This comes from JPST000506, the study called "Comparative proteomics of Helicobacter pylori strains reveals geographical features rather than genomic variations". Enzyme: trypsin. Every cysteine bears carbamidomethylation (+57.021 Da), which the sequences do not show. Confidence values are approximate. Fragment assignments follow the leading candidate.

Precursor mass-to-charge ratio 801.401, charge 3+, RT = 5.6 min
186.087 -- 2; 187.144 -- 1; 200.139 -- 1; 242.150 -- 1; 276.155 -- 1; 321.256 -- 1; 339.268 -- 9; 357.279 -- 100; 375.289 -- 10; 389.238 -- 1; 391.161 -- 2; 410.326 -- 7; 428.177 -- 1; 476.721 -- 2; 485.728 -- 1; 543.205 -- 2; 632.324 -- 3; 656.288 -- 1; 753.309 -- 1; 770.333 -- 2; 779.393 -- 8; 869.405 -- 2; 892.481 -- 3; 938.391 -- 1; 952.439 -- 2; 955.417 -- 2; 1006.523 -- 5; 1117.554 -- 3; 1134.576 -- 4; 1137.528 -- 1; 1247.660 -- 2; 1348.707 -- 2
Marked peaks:
- 276.16: y(2) +EK
- 389.24: y(3) +I
- 632.32: y(5) +NE
- 779.39: y(6) +F
- 892.48: y(7) +I
- 1006.52: y(8) +N
- 1134.58: y(9) +Q
- 1247.66: y(10) +L
- 1348.71: y(11) +T
- 186.09: b(2) +NA
- 955.42: b(9)
- 1117.55: y(9)-17
- 938.39: b(9)-17
- 391.16: int(FNE)
- 428.18: int(PSNE)
- 543.21: int(PSNED)
- 656.29: int(PSNEDL)
Top hit: NAPSNEDLNVTLQNIFNEIEK
Posterior probability: 99%
Mods: none
Molecular formula: C103H164N28O38
Calculated mass: 2401.1761 Da
Matched intensity: 24%
Bond coverage: 11 of 20
Residues whose order the peaks leave open: N1-A2, P3-N9, N17-E18, E20-K21